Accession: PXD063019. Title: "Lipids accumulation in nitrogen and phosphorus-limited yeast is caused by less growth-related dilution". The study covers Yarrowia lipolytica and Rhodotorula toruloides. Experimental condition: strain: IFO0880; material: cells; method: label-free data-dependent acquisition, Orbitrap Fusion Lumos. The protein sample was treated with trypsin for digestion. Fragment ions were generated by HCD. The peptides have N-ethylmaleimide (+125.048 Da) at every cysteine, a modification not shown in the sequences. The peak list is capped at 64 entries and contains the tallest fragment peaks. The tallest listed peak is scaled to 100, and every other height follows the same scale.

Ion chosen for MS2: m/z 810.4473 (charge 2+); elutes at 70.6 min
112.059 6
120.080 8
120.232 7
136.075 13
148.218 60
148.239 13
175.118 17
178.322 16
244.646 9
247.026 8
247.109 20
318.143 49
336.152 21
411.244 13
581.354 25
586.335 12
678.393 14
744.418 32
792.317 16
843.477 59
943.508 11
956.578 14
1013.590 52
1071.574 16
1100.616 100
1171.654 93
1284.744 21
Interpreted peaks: 175.118 (y1) | 411.244 (y3) | 581.354 (y5) | 744.418 (y6) | 843.477 (y7) | 956.578 (y8) | 1013.590 (y9) | 1100.616 (y10) | 1171.654 (y11) | 586.335 (y11^2+) | 1284.744 (y12) | 678.393 (y13^2+) | 336.152 (b3) | 247.109 (b2-H2O) | 318.143 (b3-H2O) | 136.075 (imm. Y)
Proposed sequence: YTALASGIVYGIVHR [99%]
PTMs: none
Chemical formula: C75H118N20O20
Precursor mass error: -1.9 ppm
Explained intensity: 76%
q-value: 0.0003
Observed mass: 1618.880 Da
Residues the ladder does not order: Y1-T2, G11-I12, V13-H14